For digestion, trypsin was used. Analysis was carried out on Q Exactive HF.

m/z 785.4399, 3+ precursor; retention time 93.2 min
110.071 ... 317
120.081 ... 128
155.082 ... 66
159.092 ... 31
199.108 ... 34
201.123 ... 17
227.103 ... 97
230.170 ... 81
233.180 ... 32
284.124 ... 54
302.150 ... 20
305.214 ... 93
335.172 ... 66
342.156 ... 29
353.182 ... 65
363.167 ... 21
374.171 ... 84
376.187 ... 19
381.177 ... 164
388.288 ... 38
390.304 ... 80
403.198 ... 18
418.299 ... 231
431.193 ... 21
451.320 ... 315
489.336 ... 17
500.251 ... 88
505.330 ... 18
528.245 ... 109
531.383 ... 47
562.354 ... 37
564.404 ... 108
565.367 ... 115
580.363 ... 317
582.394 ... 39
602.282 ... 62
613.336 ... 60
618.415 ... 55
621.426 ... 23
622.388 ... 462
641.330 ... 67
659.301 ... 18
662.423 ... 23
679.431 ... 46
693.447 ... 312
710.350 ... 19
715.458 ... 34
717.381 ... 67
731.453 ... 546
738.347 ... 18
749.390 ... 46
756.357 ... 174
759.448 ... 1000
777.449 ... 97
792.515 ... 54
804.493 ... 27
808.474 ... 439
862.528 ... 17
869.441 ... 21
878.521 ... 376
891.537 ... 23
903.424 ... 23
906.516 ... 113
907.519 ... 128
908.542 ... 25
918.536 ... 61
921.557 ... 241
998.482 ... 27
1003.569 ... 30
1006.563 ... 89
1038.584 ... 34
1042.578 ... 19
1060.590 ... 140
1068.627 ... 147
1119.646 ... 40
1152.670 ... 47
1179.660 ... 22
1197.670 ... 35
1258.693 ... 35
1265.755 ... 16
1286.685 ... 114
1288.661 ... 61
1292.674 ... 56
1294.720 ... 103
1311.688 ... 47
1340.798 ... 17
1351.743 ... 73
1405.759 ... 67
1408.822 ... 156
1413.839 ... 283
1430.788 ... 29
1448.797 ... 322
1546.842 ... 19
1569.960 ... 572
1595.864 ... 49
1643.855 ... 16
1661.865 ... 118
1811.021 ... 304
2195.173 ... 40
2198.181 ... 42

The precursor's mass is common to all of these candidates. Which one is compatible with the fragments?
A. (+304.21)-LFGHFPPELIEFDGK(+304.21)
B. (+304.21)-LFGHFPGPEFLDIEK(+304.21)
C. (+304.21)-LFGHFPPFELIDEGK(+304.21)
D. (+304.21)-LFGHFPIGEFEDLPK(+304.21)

The answer is B. Ion matches (b and y): 10 for A, 22 for B, 10 for C and 10 for D.

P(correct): 99%
Fragment matches:
451.32 → y1
580.36 → y2
693.45 → y3
808.47 → y4
921.56 → y5
1068.63 → y6
1197.67 → y7
1294.72 → y8
1351.74 → y9
1448.80 → y10
1595.86 → y11
418.30 → b1
565.37 → b2
622.39 → b3
759.45 → b4
906.52 → b5
1003.57 → b6
1060.59 → b7
1286.69 → b9
717.38 → b10^2
1546.84 → b11
1661.87 → b12
562.35 → y2-H2O
1179.66 → y7-H2O
1430.79 → y10-H2O
1042.58 → b7-H2O
1643.86 → b12-H2O
390.30 → a1
731.45 → a4
878.52 → a5
1258.69 → a9
155.08 → int(PG)
199.11 → int(PE-CO)
227.10 → int(PE)
284.12 → int(GPE)
302.15 → int(FPG)
342.16 → int(FGH)
374.17 → int(PEF)
376.19 → int(FLD)
381.18 → int(PGPE)
431.19 → int(GPEF)
528.25 → int(PGPEF)
602.28 → int(PEFLD)
641.33 → int(PGPEFL)
110.07 → immonium H
120.08 → immonium F
305.21 → intact tag
907.52 → b5 isotope